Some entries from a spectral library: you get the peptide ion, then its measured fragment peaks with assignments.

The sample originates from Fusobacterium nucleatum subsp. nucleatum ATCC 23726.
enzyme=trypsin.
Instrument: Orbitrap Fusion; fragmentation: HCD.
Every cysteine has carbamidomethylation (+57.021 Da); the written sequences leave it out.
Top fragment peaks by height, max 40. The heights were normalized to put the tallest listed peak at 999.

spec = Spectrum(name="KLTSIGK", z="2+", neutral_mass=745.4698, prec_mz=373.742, mz_array=np.array([129.1025, 84.0809, 86.0966, 204.1347, 147.1130, 175.1192, 130.0865, 284.1611, 157.1338, 317.2190, 505.2989, 197.1653, 244.1661, 460.2157, 186.1241, 404.2510, 647.3480, 618.3826, 363.1997, 183.1132, 266.1506, 189.0875, 173.1287, 417.2578, 158.0927, 112.0871, 546.2999, 101.1075, 102.0551, 215.1394, 197.1289, 141.1024, 199.0718, 171.0768, 116.0707, 173.4570, 589.2585, 662.3109, 181.0611, 226.1556]), intensity_array=np.array([999, 953, 938, 492, 276, 268, 231, 223, 180, 147, 142, 134, 127, 119, 116, 108, 104, 95, 89, 85, 76, 74, 71, 70, 69, 68, 67, 67, 64, 63, 58, 55, 50, 50, 50, 49, 48, 46, 45, 44]), ann=["y1-H2O", "Imm-K-NH3", "Imm-L/I", "y2", "y1", "", "y1-NH3", "", "", "y3", "y5", "", "", "", "y2-H2O", "y4", "", "y6", "", "", "", "", "", "", "", "", "", "a1", "", "", "", "", "", "", "", "", "", "", "", ""])
Match confidence: confident

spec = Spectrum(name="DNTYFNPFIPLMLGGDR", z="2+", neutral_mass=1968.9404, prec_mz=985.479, mz_array=np.array([858.4540, 1215.6598, 313.1156, 1329.7039, 331.1262, 230.0780, 1476.7729, 492.2323, 358.1625, 175.1195, 971.5385, 245.1295, 476.1797, 1018.5462, 1131.6296, 542.2845, 917.4977, 605.3172, 1118.6074, 185.1290, 404.1905, 841.4289, 359.1721, 342.1859, 613.3221, 298.2136, 704.3860, 726.4064, 517.2754, 237.1242, 211.1448, 429.1997, 285.1205, 157.1340, 217.1344, 1315.7526, 448.1848, 648.3174, 1244.7152, 303.1310]), intensity_array=np.array([999, 867, 347, 254, 234, 201, 181, 140, 136, 131, 130, 107, 105, 103, 102, 101, 93, 92, 88, 86, 86, 86, 71, 70, 69, 68, 65, 65, 63, 61, 61, 58, 56, 55, 53, 52, 51, 50, 49, 48]), ann=["y8", "y11", "b3-H2O", "y12", "b3", "b2", "y13", "", "", "y1", "y9", "int. PF", "b4-H2O", "", "", "", "", "", "y10", "", "y4", "y8-NH3", "int. FNP", "int. PLM", "", "", "", "", "y5", "", "int. IP", "", "", "", "int. PF-CO", "", "", "y6", "", "a3"])
Match confidence: confident

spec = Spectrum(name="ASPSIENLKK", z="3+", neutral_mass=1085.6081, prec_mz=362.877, mz_array=np.array([129.1024, 173.1287, 131.0817, 147.1129, 136.0758, 130.0864, 157.0974, 185.0923, 244.0933, 159.0766, 275.2083, 631.3779, 167.0817, 201.1237, 113.0710, 357.1775, 242.1868, 226.0826, 388.2926, 110.0714, 280.1663, 200.1397, 831.4938, 243.1345, 502.3353, 456.2570, 183.1495, 330.1665, 227.1031, 183.1131, 257.1977, 427.2189, 444.2097, 275.1720, 613.3678, 298.1766, 175.1191, 244.1661, 339.2035, 215.1394]), intensity_array=np.array([999, 610, 464, 301, 296, 292, 243, 237, 227, 225, 210, 199, 183, 171, 148, 145, 117, 105, 103, 99, 92, 87, 81, 80, 72, 71, 70, 69, 64, 63, 62, 58, 55, 55, 54, 54, 52, 51, 50, 50]), ann=["y1-H2O", "", "a2", "y1", "", "y1-NH3", "", "", "", "b2", "y2", "y5", "", "", "", "int. IEN", "", "", "y3", "", "int. PSI-H2O", "", "y7", "", "y4", "", "", "int. SIE", "", "", "y2-H2O", "int. PSIE", "int. SIEN", "", "y5-H2O", "int. PSI", "", "", "", ""])
Match confidence: confident

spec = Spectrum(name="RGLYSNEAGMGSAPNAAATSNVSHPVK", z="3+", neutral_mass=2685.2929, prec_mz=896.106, mz_array=np.array([1294.5880, 1266.5929, 948.4553, 173.4550, 283.1406, 1392.7260, 1039.5549, 212.1031, 343.2347, 968.5181, 1110.5924, 891.4342, 820.3971, 1223.5496, 1079.4972, 1051.5023, 716.3784, 696.8663, 867.4709, 354.1779, 1136.5165, 1205.5426, 474.7319, 1181.6306, 683.3448, 567.3268, 1050.5023, 480.2949, 877.4836, 395.2297, 1255.5800, 462.2834, 309.1565, 1195.5542, 780.4415, 788.8627, 1436.7100, 175.1191, 337.1511, 490.2790]), intensity_array=np.array([999, 848, 784, 564, 531, 508, 502, 384, 383, 371, 324, 323, 281, 273, 272, 231, 210, 205, 192, 189, 187, 177, 168, 162, 150, 148, 148, 144, 143, 138, 132, 125, 123, 115, 113, 110, 110, 107, 104, 102]), ann=["b13", "a13", "b9", "", "int. APN", "y14", "y10", "int. PN", "y3", "y9", "y11", "b8", "b7", "b12", "b10", "a10", "", "y14++", "y8", "int. APNA", "b11", "b12-H2O", "b9++", "y12", "", "y5", "", "y4", "", "", "", "y4-H2O", "", "a12", "y7", "b16++", "", "", "", "b4"])
Match confidence: confident

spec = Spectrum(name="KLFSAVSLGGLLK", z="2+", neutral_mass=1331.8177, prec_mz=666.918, mz_array=np.array([858.4714, 120.0808, 129.1024, 686.4222, 1014.5618, 272.1725, 143.1180, 233.1654, 1091.6481, 175.1192, 255.1458, 205.0976, 957.5400, 375.2037, 801.4496, 385.2569, 585.3742, 944.5805, 171.1131, 197.1653, 200.1398, 147.1130, 225.1602, 1161.6296, 487.3253, 228.1348, 273.1605, 215.1395, 243.1096, 261.1602, 201.1237, 262.1192, 260.1976, 1088.5717, 498.3413, 786.5121, 318.1822, 446.2779, 372.2293, 347.2090]), intensity_array=np.array([999, 942, 527, 517, 464, 385, 285, 220, 209, 197, 182, 174, 171, 147, 146, 134, 133, 128, 121, 119, 117, 107, 104, 98, 91, 91, 91, 91, 84, 84, 83, 82, 81, 81, 80, 79, 79, 78, 76, 75]), ann=["", "Imm-F", "y1-H2O", "", "", "", "", "", "y11", "", "", "", "", "", "", "", "", "y10", "", "", "", "y1", "b2-NH3", "", "y5", "int. LGG", "", "", "", "", "", "", "y2", "", "", "y8", "", "", "b3-NH3", ""])
Match confidence: confident